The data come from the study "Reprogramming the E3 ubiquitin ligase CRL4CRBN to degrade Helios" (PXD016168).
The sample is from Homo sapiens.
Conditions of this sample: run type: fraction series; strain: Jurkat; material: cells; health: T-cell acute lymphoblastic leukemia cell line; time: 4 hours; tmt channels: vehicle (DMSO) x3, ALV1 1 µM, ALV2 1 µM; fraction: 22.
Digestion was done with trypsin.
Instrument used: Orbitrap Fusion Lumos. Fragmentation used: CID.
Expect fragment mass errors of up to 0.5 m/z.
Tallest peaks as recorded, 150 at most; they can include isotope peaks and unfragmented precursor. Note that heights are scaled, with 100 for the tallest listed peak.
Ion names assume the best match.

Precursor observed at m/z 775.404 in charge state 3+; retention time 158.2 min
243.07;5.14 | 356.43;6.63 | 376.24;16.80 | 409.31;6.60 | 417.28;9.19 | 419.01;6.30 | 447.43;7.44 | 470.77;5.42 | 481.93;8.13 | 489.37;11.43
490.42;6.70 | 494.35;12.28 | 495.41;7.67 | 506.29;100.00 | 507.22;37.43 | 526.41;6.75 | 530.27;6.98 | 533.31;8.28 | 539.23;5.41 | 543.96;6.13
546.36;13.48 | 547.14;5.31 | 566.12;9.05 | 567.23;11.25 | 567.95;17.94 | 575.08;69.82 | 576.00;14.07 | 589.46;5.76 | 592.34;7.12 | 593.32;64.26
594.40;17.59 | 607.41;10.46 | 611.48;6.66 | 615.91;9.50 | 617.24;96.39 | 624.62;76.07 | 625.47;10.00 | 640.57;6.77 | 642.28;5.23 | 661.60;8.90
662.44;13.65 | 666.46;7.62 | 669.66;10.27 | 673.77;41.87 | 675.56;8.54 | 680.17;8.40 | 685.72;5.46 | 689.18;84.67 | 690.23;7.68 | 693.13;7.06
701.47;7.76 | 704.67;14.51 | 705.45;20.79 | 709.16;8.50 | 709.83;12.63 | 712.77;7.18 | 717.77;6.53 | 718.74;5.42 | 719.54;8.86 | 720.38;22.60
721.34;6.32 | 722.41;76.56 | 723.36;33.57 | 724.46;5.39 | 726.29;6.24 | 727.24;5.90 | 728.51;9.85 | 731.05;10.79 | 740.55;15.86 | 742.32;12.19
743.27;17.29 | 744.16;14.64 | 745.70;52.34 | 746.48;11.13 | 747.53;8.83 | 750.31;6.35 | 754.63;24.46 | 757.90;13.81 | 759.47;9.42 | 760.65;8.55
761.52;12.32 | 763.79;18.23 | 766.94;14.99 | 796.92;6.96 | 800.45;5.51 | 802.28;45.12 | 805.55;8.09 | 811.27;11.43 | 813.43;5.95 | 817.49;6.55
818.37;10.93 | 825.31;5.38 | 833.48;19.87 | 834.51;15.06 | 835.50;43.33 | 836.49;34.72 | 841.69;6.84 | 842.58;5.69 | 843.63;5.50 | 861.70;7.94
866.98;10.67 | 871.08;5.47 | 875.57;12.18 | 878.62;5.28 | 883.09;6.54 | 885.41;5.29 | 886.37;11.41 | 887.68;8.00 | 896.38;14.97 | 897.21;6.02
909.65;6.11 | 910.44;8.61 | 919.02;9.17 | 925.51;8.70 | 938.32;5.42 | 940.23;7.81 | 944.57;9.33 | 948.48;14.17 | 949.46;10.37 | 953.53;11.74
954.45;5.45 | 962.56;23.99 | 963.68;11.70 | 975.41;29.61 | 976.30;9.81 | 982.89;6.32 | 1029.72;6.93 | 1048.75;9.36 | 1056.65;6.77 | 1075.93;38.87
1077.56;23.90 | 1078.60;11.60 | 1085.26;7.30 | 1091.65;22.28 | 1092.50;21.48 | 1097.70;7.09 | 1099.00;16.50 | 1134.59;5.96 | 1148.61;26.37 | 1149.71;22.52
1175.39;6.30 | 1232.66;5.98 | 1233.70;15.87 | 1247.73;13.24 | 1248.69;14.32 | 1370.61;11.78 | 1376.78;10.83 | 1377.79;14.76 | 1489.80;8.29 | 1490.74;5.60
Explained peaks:
y_3: 409.31
y_4: 506.29
y_5: 593.32
y_6: 722.41
y_7: 835.50
y_8: 948.48
y_9: 1077.56
y_11: 1233.70
y_11++: 617.24
b_2: 494.35
b_4: 720.38
b_5: 833.48
b_6: 962.56
b_7: 1091.65
b_8: 1148.61
b_8++: 575.08
b_9: 1247.73
b_9++: 624.62
b_10: 1376.78
b_10++: 689.18
b_11: 1489.80
b_11++: 745.70
b_12++: 802.28
b_17++: 1075.93
y_7-H2O: 817.49
b_6-H2O: 944.57
a_5: 805.55
y_4 M+1: 507.22
y_5 M+1: 594.40
b_4 M+1: 721.34
y_6 M+1: 723.36
y_8 M+1: 949.46
b_6 M+1: 963.68
y_9 M+1: 1078.60
b_8 M+1: 1149.71
b_11 M+1: 1490.74
Hits:
1. [+229.1629]-TYPELEEGVELLESPPHR 0.99
Modifications: a TMT 6/10/11-plex tag on the N-terminus | Matched intensity: 50% | Bonds covered: 14 of 17 | Source protein: Rho guanine nucleotide exchange factor TIAM1 (TIAM1, Q13009) | Residues: 926-943 | Protein's organism: Homo sapiens | Neutral mass: 2323.190 Da